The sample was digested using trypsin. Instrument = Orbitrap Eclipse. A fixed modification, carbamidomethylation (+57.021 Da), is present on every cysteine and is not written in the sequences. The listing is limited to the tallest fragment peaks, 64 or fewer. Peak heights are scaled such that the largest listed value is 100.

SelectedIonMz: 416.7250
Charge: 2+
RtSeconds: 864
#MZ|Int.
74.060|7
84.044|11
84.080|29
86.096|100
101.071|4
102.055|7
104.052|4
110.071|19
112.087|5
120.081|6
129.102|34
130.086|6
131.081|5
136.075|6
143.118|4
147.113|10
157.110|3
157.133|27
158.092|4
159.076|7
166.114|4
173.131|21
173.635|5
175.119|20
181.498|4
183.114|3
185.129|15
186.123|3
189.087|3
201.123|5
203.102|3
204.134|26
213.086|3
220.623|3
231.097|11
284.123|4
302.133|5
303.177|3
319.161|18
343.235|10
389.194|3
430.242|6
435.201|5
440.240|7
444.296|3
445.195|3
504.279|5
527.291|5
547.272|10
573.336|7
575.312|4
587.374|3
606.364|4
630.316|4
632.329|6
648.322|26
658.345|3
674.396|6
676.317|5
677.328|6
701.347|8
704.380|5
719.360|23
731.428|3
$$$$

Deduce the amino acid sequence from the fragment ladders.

The 2+ precursor at m/z 416.7250 corresponds to a neutral mass of 831.435 Da.

y ions read from the C-terminal end; the starting point is water plus a proton (19.018):
y1 147.113: +128.095 = K
y2 204.134: +57.021 = G
y3 319.161: +115.027 = D
y5 547.272: +228.111 = maybe D + L/I, or E + V, or M + P; order not shown
y6 648.322: +101.050 = T
y7 719.360: +71.038 = A
From the end of the y ladder to the whole peptide (MH+): 113.08 = L/I

These steps get as far as LAT[gap 228.111]DGK, leaving the gaps open. Mass does not tell L from I, so L stands for either.

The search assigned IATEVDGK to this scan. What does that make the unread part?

Gap 228.111 -> EV (228.111)
Total: 831.434 Da calculated, 831.435 Da from the precursor.

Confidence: near certain
Explained peaks: imm T (74.06), imm E-H2O (84.04), imm K-NH3 (84.08), imm L/I (86.10), imm E (102.06), y1-H2O (129.10), y1-NH3 (130.09), y1 (147.11), a2 (157.13), b2 (185.13), y2-H2O (186.12), internal TE-CO (203.10), y2 (204.13), internal TE-H2O (213.09), internal TE (231.10), y3-NH3 (302.13), y3 (319.16), internal TEVD (445.20), y5 (547.27), y6 (648.32), y7-H2O (701.35), y7 (719.36)